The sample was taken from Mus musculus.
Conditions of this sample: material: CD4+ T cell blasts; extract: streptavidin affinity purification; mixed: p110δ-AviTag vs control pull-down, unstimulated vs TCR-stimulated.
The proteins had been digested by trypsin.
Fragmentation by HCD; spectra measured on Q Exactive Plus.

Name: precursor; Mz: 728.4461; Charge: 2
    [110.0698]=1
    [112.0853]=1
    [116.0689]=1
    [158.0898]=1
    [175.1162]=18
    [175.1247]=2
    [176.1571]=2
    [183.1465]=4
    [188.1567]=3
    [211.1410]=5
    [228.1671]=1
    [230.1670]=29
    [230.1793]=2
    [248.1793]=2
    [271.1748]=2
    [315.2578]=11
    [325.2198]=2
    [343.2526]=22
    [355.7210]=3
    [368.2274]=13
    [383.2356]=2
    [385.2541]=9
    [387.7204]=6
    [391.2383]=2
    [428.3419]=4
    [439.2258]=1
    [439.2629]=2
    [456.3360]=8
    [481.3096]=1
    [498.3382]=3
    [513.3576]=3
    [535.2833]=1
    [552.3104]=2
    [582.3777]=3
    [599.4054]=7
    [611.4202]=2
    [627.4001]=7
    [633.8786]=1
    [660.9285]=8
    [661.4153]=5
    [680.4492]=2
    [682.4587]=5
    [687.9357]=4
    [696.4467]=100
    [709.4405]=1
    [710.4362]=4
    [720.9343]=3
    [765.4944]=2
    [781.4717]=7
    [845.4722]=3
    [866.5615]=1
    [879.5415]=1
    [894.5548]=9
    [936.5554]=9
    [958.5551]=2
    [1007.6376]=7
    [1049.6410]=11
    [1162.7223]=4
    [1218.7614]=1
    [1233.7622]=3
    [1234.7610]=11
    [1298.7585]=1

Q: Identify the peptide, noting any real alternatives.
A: [TMT6plex]-LIGNM[Oxidation]ALLPLR
P(correct): 99%

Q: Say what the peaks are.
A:
  112.09 immonium R-NH3
  158.09 y1-NH3
  175.12 y1
  230.17 tag ion
  271.17 y2-NH3
  315.26 a1
  343.25 b1
  368.23 y3-NH3
  385.25 y3
  428.34 a2
  456.34 b2
  481.31 y4-NH3
  498.34 y4
  513.36 b3
  599.41 a4
  611.42 y5
  627.40 b4
  682.46 y6
  696.45 p-CH4SO 2+
  710.44 b5-CH4SO
  765.49 y7-CH4SO
  781.47 b6-CH4SO
  845.47 b6
  879.54 y8-CH4SO
  894.55 b7-CH4SO
  936.56 y9-CH4SO
  958.56 b7
  1007.64 b8-CH4SO
  1049.64 y10-CH4SO

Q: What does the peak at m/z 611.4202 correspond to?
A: The ion observed at m/z 611.4202 is y5. It represents the last 5 residues (LLPLR), charge 1+.

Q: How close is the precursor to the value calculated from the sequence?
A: The theoretical value, m/z 728.4496, yields a relative error of -4.8 ppm.

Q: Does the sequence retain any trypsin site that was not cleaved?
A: There are none.

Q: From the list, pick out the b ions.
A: b1, b2, b3, b4, b6 and b7.